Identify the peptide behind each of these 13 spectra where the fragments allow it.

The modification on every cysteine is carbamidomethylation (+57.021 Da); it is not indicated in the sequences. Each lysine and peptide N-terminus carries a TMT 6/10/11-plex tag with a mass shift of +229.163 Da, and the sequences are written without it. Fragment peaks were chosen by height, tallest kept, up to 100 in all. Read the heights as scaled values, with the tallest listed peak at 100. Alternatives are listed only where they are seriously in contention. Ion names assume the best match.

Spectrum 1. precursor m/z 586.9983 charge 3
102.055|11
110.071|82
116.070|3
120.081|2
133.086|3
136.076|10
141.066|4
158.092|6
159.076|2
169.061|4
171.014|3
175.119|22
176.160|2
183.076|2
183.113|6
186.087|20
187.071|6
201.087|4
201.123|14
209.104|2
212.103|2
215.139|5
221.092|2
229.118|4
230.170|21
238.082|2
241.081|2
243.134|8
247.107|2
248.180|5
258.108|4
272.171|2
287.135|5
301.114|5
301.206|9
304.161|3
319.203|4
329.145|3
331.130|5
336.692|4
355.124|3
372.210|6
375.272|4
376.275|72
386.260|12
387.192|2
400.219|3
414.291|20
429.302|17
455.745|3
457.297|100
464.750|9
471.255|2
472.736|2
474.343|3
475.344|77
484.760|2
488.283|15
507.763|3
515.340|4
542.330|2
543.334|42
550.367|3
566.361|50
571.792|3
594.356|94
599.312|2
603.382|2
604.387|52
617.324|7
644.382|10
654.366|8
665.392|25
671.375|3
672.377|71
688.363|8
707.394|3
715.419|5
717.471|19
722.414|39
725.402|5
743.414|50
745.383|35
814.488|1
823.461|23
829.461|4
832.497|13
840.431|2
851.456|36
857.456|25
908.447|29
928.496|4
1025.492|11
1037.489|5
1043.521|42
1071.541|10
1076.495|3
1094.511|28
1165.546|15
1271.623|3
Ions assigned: no ion series assigned
Best candidate: none found
Neutral mass: 1757.973 Da

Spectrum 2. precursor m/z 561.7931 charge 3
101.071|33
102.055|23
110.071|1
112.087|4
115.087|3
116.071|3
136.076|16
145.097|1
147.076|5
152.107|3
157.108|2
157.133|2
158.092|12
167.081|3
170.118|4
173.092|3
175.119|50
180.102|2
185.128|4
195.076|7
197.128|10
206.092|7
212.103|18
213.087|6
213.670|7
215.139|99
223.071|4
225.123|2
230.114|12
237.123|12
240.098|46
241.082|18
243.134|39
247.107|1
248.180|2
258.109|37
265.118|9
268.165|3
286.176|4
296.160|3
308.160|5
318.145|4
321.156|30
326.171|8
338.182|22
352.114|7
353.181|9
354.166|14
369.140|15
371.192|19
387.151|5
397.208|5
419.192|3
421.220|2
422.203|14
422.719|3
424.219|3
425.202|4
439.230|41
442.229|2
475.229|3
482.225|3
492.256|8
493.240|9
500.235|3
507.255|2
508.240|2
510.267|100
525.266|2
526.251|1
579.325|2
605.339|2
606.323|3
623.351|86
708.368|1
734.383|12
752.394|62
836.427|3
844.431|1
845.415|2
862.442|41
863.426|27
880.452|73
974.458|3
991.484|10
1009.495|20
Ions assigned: no ion series assigned
Best candidate: no peptide assigned
Neutral mass: 1682.357 Da

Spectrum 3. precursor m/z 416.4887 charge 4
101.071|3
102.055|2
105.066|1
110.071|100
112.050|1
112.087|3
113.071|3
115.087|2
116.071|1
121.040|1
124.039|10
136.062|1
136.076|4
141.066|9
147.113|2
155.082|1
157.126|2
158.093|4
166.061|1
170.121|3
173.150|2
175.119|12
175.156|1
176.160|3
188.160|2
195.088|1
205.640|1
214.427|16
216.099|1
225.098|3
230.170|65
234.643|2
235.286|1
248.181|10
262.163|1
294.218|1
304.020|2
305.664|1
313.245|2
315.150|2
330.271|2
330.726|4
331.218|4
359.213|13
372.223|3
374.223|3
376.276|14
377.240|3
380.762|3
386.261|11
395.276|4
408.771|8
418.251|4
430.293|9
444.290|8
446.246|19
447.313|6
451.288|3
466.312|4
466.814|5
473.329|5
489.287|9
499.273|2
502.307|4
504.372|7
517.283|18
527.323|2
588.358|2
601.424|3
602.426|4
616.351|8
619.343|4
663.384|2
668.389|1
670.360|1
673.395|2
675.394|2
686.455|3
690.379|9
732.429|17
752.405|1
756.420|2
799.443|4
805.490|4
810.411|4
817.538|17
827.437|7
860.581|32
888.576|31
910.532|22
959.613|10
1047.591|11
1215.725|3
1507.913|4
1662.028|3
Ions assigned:
m/z 110.071: imm H
m/z 230.170: intact tag
m/z 910.532: y(5)
m/z 446.246: b(2)
m/z 517.283: b(3)
m/z 359.213: b(1)
m/z 175.119: y(1)
m/z 1047.591: y(6)
m/z 489.287: a(3)
m/z 616.351: b(4)
m/z 136.076: imm Y
m/z 418.251: a(2)
m/z 158.093: y(1)-NH3
m/z 805.490: y(4)-H2O
m/z 331.218: a(1)
m/z 112.087: imm R-NH3
m/z 101.071: imm Q
m/z 588.358: a(4)
m/z 102.055: imm E
m/z 499.273: b(3)-H2O
Best candidate: ESAVHSQYKR 90%
Mods: only the fixed ones
Elemental formula: C67[13C]8H121N19[15N]2O21
Error: +0.1 ppm
Neutral mass: 1661.926 Da
Order not fixed by the main ion series: S6-K9

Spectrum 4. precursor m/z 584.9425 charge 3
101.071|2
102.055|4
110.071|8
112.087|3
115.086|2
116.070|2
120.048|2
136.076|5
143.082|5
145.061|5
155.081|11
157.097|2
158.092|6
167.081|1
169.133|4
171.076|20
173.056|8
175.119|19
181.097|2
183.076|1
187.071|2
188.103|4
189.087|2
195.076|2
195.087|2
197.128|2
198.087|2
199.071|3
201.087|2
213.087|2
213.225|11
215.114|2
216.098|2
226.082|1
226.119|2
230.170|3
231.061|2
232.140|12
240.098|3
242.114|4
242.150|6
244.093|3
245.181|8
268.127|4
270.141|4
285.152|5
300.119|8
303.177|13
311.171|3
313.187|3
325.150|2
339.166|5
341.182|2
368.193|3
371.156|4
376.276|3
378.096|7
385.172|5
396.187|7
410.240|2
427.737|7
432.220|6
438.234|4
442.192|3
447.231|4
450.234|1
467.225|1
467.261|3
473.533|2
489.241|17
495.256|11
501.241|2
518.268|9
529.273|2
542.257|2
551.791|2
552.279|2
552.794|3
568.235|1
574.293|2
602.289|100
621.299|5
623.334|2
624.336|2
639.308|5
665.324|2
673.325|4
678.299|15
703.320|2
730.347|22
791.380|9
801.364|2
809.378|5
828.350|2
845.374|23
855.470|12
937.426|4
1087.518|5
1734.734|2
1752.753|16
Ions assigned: no ion series assigned
Best candidate: not identified
Neutral mass: 1751.806 Da

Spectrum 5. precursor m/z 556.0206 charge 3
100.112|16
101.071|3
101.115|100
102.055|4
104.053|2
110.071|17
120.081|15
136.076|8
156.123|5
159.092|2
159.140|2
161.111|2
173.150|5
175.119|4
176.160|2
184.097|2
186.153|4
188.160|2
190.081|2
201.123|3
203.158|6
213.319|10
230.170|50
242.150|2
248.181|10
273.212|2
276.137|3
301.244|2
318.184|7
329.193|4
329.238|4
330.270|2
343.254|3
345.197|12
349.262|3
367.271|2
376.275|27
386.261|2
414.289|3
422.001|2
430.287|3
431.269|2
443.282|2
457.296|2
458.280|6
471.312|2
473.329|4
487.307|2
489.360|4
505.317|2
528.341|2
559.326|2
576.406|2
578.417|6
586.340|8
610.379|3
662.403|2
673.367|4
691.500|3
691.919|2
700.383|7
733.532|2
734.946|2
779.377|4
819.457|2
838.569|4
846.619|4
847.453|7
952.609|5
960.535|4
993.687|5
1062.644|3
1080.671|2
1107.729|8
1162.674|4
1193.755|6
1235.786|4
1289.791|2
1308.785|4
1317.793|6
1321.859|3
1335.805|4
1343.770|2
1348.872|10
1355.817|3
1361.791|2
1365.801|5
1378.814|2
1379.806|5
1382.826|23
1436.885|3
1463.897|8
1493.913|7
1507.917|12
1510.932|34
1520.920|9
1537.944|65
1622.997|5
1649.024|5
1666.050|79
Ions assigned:
m/z 1666.050: prec
m/z 230.170: intact tag
m/z 376.275: y(1)
m/z 120.081: imm F
m/z 1107.729: y(5)
m/z 993.687: y(4)
m/z 102.055: imm E
m/z 673.367: b(4)
m/z 489.360: y(2)
m/z 610.379: y(6)-NH3++
m/z 430.287: b(2)
m/z 343.254: b(1)
m/z 559.326: b(3)
m/z 662.403: y(7)++
Best candidate: ISENKFLK 65%
Neutral mass: 1665.040 Da

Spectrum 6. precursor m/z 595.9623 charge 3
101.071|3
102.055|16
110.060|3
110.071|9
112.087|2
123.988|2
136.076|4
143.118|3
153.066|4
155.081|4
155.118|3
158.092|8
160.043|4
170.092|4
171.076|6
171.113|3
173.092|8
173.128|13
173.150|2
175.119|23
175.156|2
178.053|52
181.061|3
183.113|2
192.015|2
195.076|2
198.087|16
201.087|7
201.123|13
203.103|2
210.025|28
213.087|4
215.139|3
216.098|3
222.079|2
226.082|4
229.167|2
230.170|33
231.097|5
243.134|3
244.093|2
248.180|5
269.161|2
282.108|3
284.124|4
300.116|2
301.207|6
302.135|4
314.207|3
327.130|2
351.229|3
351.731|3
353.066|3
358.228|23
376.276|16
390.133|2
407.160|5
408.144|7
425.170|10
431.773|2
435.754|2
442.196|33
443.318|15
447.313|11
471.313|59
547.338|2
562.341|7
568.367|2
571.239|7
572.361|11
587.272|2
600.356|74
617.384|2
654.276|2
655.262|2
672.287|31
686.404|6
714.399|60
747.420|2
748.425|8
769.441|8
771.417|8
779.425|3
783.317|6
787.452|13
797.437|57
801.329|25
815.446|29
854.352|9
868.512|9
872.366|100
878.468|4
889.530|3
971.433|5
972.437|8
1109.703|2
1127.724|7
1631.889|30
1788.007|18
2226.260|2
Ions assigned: no ion series assigned
Best candidate: no reliable match
Neutral mass: 1784.865 Da

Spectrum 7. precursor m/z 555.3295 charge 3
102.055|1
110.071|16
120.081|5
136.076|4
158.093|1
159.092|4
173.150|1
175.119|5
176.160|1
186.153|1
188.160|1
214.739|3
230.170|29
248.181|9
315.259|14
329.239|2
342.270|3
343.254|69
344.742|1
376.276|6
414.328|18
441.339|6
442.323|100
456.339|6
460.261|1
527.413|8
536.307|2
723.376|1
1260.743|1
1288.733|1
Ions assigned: no ion series assigned
Best candidate: unassigned
Neutral mass: 1662.967 Da

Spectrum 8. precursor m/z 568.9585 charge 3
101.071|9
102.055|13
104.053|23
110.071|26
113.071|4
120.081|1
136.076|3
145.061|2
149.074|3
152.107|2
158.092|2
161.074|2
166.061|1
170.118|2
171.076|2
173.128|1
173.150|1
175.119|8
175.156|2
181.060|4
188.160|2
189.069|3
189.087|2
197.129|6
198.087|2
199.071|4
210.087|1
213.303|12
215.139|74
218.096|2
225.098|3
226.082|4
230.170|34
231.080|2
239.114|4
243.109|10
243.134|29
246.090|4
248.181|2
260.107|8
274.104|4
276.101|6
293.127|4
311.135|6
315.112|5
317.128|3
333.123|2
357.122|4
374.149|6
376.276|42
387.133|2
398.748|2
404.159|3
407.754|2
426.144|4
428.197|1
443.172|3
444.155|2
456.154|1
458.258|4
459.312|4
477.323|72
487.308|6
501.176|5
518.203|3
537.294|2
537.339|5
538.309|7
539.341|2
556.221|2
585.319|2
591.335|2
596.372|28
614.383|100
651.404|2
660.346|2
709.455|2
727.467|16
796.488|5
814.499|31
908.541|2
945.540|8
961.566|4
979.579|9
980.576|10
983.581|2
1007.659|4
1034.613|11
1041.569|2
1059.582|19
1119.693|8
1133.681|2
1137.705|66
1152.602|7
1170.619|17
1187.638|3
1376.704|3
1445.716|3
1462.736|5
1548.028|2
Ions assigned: no ion series assigned
Best candidate: no confident match
Neutral mass: 1703.854 Da

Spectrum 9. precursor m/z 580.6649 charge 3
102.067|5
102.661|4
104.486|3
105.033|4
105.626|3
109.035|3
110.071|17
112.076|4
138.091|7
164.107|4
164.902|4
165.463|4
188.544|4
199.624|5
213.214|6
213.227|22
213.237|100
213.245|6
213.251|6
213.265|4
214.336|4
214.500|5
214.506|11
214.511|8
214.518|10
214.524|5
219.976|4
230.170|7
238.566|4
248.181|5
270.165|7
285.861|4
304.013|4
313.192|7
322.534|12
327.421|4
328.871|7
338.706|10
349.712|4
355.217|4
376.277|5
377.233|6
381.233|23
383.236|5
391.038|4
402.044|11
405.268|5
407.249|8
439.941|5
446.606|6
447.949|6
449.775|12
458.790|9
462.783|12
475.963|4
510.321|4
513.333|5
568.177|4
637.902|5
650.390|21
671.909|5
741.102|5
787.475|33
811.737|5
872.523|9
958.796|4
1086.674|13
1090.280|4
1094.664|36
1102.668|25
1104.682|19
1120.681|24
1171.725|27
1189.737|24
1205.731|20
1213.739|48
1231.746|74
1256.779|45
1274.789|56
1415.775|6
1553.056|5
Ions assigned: no ion series assigned
Best candidate: no confident match
Neutral mass: 1738.973 Da

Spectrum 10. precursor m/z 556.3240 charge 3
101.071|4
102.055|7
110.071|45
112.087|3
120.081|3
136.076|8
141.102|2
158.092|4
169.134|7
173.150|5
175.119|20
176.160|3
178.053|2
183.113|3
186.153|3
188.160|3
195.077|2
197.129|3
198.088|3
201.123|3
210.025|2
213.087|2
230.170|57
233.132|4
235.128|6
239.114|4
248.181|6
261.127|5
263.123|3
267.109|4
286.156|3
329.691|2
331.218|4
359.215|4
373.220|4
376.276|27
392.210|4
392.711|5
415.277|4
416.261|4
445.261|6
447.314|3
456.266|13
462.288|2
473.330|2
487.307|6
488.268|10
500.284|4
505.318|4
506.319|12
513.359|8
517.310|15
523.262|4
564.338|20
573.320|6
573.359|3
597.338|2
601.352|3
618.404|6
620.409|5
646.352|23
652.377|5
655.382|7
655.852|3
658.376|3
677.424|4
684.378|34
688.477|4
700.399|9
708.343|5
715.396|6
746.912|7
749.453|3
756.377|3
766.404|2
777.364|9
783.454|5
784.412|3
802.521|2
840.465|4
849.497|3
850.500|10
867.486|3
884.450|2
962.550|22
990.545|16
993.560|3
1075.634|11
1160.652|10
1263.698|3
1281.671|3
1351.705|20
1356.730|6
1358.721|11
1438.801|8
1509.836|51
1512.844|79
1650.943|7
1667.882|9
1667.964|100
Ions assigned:
m/z 230.170: intact tag
m/z 376.276: y(1)
m/z 646.352: b(7)++
m/z 962.550: a(4)
m/z 564.338: y(3)
m/z 990.545: b(4)
m/z 1160.652: b(6)
m/z 102.055: imm E
m/z 677.424: y(4)
m/z 359.215: b(1)
m/z 331.218: a(1)
m/z 688.477: a(2)
m/z 802.521: a(3)
Best candidate: EKNCLGMK 70%
Neutral mass: 1665.950 Da

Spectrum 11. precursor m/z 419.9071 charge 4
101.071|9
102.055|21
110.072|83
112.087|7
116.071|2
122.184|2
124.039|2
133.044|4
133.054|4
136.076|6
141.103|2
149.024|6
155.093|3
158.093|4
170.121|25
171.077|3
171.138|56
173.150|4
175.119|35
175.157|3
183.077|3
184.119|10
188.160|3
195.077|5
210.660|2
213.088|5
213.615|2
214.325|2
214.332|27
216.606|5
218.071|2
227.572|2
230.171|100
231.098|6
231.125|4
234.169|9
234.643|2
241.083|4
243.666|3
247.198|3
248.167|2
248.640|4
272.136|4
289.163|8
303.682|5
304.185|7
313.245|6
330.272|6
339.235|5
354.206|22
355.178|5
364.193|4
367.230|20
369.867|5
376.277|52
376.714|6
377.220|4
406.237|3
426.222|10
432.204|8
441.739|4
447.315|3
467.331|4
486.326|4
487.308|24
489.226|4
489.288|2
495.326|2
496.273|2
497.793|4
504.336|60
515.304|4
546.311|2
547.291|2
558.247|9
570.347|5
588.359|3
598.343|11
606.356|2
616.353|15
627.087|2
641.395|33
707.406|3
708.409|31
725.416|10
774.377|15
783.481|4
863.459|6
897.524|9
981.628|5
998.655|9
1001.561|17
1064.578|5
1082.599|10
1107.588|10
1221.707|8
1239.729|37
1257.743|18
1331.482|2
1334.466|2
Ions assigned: no ion series assigned
Best candidate: no peptide assigned
Neutral mass: 1675.599 Da

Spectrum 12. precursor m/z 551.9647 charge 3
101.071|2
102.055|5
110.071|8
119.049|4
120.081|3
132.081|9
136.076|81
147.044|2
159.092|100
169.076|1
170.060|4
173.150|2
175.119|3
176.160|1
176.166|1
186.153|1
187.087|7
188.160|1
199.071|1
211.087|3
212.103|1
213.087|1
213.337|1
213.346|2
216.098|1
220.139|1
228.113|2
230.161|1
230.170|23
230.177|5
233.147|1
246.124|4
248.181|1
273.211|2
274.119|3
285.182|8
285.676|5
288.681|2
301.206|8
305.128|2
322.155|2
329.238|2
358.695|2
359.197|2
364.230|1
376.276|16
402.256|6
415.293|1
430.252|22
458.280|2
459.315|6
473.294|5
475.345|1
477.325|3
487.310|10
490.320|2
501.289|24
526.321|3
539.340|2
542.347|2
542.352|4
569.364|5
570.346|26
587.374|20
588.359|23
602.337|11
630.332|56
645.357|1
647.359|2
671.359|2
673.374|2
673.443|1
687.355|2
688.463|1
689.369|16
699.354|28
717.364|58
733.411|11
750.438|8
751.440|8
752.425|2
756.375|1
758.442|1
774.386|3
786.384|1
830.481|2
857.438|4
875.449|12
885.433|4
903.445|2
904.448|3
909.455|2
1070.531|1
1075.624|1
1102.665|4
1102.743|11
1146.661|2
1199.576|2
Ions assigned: no ion series assigned
Best candidate: unidentified
Neutral mass: 1652.872 Da

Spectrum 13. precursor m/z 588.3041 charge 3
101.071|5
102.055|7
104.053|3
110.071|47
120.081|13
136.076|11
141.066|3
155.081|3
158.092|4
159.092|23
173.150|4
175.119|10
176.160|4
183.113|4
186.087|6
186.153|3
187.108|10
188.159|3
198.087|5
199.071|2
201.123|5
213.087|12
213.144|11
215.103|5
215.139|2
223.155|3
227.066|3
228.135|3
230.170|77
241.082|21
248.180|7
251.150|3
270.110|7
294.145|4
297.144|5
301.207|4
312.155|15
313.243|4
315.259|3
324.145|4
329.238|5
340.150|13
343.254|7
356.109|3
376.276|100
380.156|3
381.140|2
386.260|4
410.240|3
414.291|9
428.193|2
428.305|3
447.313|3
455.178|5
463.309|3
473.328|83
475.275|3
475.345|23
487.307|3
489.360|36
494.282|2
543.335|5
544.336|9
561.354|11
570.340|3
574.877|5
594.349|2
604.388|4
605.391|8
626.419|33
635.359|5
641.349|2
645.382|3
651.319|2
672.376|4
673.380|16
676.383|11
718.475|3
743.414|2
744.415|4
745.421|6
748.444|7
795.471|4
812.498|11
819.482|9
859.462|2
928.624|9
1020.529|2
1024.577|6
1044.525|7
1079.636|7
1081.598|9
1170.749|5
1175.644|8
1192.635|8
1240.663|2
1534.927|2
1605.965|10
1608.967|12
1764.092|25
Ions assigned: no ion series assigned
Best candidate: no reliable match
Neutral mass: 1761.890 Da

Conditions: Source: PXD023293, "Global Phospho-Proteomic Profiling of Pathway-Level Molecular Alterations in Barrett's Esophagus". The origin of the sample is Homo sapiens. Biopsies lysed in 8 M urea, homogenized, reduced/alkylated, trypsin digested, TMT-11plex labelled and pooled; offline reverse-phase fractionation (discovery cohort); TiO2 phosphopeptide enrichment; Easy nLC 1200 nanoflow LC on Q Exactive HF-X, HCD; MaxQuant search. Cleavage enzyme: trypsin. The experiment used Q Exactive HF-X as its mass spectrometer. Fragments with a clear isotope pattern were recalculated as singly charged ions.